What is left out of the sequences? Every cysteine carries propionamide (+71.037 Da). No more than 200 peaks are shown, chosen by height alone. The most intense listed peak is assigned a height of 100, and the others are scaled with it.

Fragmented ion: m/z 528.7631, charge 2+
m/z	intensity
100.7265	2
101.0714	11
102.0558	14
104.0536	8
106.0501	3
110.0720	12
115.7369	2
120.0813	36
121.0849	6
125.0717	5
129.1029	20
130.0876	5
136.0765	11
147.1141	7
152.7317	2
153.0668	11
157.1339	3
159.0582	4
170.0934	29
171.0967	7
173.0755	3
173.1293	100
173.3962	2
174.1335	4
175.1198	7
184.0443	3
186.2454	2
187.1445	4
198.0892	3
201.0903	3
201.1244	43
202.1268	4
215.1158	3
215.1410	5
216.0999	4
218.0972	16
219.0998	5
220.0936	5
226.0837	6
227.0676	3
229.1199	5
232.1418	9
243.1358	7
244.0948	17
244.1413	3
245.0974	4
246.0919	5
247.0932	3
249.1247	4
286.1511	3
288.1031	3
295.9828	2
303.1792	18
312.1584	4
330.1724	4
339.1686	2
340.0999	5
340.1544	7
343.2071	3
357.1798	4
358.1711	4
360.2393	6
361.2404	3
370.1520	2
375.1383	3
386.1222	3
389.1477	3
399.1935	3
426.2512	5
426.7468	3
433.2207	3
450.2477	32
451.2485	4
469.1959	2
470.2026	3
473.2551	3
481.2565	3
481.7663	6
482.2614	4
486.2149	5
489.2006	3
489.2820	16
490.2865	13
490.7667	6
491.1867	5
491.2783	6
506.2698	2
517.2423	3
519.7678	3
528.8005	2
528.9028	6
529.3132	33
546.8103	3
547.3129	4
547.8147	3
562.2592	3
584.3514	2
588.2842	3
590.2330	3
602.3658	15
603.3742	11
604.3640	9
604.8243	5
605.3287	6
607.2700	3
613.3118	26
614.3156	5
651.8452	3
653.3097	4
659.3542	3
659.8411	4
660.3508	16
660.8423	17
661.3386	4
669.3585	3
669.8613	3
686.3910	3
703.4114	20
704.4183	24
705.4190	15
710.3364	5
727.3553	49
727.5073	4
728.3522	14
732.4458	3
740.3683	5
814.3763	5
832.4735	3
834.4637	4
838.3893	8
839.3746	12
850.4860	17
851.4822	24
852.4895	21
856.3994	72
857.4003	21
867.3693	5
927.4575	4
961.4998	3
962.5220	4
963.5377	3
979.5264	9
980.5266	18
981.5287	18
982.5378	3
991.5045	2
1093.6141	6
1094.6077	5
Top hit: SLENYFAGR 99%
Chemical formula: C47H69N13O15
Calculated monoisotopic mass: 1055.5036 Da
Intensity explained: 44%
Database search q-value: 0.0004
Measured neutral mass: 1055.512 Da
Peak annotations:
a2 173.1293
y7 856.3994
y6 727.3553
b2 201.1244
imm. F 120.0813
y4 450.2477
y5 613.3118
y7 iso1 857.4003
y3 303.1792
EN internal 244.0948
y6 iso1 728.3522
imm. E 102.0558
y7-NH3 839.3746
imm. Y 136.0765
y2 232.1418
y7-H2O 838.3893
y1 175.1198
LE internal 243.1358
imm. F iso1 121.0849
EN-H2O internal 226.0837
y5 iso1 614.3156
y6-NH3 710.3364
LE-CO internal 215.1410
LEN internal 357.1798
EN internal iso1 245.0974
b2 iso1 202.1268
a2 iso1 174.1335
EN-CO internal 216.0999
y4 iso1 451.2485
b3-H2O 312.1584
y4-NH3 433.2207
y2-NH3 215.1158
y3-NH3 286.1511
LE internal iso1 244.1413
b5 607.2700
LEN-H2O internal 339.1686
Likely interfering peptide: NMQDIEFTIERGK, charge 3, m/z 527.60; its peaks: y1 147.1141, b2 246.0919, y3 360.2393, y4 489.2820, y5 602.3658, y6 703.4114, y7 850.4860, y8 979.5264

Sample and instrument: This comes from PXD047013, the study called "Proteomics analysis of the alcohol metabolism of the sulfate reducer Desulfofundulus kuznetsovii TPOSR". The sample analysed here came from Desulfofundulus sp. TPOSR. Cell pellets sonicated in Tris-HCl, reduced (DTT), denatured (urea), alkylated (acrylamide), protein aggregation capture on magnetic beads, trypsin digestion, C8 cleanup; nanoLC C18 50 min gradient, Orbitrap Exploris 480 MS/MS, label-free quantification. The sample: strain: TPOSR (DSM 110707); genome: GCF_011393055.1; material: cells; treatment: lactate (20 mM) as electron donor; time: mid-exponential phase. Enzymatic digestion was performed using trypsin. How were the spectra acquired? On Orbitrap Exploris 480, using HCD.